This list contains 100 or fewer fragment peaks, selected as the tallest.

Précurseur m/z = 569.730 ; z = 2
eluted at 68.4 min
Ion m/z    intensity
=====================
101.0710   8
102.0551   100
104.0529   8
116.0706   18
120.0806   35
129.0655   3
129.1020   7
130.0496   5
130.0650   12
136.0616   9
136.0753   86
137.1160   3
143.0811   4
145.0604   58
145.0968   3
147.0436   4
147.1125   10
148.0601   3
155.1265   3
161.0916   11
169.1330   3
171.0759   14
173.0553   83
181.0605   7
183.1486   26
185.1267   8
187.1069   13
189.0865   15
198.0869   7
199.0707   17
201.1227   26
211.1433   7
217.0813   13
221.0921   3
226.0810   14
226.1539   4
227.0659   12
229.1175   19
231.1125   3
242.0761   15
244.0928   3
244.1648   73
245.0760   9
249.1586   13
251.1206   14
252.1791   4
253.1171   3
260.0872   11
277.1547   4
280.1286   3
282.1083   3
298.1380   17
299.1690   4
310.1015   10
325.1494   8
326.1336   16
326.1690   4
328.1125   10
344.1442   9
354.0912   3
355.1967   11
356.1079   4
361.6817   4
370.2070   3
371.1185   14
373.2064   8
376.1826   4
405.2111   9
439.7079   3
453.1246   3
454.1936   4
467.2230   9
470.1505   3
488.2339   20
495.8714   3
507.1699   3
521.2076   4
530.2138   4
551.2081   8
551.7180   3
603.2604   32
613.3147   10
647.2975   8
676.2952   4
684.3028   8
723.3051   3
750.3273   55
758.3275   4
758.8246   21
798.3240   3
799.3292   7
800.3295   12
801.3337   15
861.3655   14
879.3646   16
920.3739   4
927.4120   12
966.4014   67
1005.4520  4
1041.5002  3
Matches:
1. (+43.01)-ESEFDDEPK [almost certain, 99%]
Calculated mass: 1137.4462 Da
Share of listed intensity explained: 47%
Backbone bonds with an ion: 8 of 8
Protein's organism: Homo sapiens
Residues whose order the peaks leave open: none
Peaks accounted for: 102.06 immonium E | 120.08 immonium F | 129.10 y1-H2O | 145.06 a1 | 147.11 y1 | 173.06 b1 | 226.15 y2-H2O | 242.08 b2-H2O | 244.16 y2 | 260.09 b2 | 355.20 y3-H2O | 371.12 b3-H2O | 373.21 y3 | 488.23 y4 | 507.17 internal EFDD | 603.26 y5 | 750.33 y6 | 861.37 y7-H2O | 879.36 y7 | 966.40 y8

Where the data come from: The sample originates from Homo sapiens. Recorded for this sample: material: cells; strain: 143B.TK- and its rho0 derivative (mixed); method: SILAC labelling, Q Exactive; silac mix: rho0 cells versus parental 143B.TK- cells; fraction: pH 3. The proteins had been digested by trypsin. Precursors were fragmented using HCD.